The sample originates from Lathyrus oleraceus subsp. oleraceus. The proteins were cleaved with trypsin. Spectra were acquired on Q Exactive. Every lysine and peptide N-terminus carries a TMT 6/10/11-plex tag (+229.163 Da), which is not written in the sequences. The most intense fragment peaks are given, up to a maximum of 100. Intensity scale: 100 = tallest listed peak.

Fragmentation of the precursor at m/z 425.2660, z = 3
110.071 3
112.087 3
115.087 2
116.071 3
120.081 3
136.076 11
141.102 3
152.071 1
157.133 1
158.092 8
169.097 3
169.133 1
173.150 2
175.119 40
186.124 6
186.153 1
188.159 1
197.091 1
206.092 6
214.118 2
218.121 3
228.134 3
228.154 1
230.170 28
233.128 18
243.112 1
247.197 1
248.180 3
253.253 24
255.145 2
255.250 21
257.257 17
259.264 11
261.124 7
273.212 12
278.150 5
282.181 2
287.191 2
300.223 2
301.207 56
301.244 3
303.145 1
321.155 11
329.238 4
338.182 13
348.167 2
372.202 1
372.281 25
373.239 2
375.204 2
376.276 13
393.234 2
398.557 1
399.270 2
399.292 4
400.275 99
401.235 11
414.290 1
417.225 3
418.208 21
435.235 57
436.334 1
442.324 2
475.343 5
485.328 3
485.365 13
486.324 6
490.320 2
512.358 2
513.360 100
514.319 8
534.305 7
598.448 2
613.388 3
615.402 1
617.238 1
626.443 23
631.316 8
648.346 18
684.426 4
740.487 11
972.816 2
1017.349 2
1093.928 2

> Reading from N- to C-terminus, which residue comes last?
That is arginine (R).

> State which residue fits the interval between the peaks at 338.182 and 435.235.
Difference 97.053, in line with proline (P) (residue mass 97.053).

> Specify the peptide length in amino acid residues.
Residues: 9.

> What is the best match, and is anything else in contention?
- AVLINVPYR	confident, 99%

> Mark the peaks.
175.119 (y1 +R); 338.182 (y2 +Y); 435.235 (y3 +P); 218.121 (y3++); 534.305 (y4 +V); 648.346 (y5 +N); 301.207 (b1 +A); 400.275 (b2 +V); 513.360 (b3 +L); 626.443 (b4 +I); 740.487 (b5 +N); 158.092 (y1-NH3); 321.155 (y2-NH3); 417.225 (y3-H2O); 418.208 (y3-NH3); 631.316 (y5-NH3); 273.212 (a1); 372.281 (a2); 485.365 (a3); 598.448 (a4); 186.124 (internal NV-CO); 214.118 (internal NV); 228.134 (internal IN); 233.128 (internal PY-CO); 261.124 (internal PY); 112.087 (Imm-R-NH3); 136.076 (Imm-Y); 230.170 (cleaved tag)

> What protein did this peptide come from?
40S ribosomal protein S7 (KIW84_011020, A0A9D4YMG3, Pisum sativum), residues 80 to 88.